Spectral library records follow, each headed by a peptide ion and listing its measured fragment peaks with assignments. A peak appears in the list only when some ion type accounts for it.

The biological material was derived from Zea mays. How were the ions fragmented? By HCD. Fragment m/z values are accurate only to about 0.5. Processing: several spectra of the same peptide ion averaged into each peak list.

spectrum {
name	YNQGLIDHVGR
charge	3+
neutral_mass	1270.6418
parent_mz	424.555
135.96: 100% imm. Y
468.37: 44% y4
583.39: 36% y5
696.43: 22% y6
331.25: 19% y3
232.19: 18% y2
175.14: 13% y1
866.53: 12% y8
348.63: 9% y6++
283.27: 9% y5-H2O++
292.15: 9% y5++
261.16: 8% b2-NH3
469.33: 7% y4 isotope
584.40: 6% y5 isotope
809.53: 5% y7
158.11: 5% y1-NH3
157.12: 5% y1-H2O
278.18: 5% b2
697.44: 4% y6 isotope
}
Match probability: 99%